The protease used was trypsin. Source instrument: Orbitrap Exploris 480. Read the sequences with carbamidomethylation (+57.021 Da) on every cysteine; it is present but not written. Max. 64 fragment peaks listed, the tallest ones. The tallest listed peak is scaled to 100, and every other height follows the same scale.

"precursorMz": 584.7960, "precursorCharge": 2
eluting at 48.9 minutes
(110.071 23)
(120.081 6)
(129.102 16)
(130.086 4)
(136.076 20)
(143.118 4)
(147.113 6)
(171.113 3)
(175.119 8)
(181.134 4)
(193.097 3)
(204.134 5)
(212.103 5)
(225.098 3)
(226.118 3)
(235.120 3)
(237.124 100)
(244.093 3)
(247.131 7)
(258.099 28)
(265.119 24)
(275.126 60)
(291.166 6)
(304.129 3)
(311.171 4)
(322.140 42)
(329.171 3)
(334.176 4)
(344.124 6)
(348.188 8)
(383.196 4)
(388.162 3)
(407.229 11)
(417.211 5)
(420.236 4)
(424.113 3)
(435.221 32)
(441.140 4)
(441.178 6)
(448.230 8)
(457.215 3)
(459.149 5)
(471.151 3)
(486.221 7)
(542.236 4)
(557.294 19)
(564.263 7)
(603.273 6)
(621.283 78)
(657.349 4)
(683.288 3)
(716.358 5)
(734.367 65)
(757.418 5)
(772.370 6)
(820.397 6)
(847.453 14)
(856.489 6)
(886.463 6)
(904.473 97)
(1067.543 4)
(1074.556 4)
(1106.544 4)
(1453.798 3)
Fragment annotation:
- y1-H2O, 129.102
- y1-NH3, 130.086
- imm. Y, 136.076
- int(GL-CO), 143.118
- y1, 147.113
- int(GL), 171.113
- y2, 204.134
- a2, 237.124
- b2, 265.119
- y3, 291.166
- b3-H2O, 304.129
- b3, 322.140
- int(YGL), 334.176
- y4, 348.188
- a4, 407.229
- b4-H2O, 417.211
- b4, 435.221
- y6, 564.263
- y7-H2O, 603.273
- y7, 621.283
- b7-H2O, 716.358
- b7, 734.367
- y9, 847.453
- y10-H2O, 886.463
- y10, 904.473
- y11, 1067.543
Proposed sequence: TYGLIGESGSGK (99%)
PTMs: none | Elemental formula: C50H81N13O19 | Theoretical neutral mass: 1167.5772 Da | Explained intensity: 67% | Bond coverage: 11 of 11 | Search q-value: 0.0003 | Residues whose order the peaks leave open: none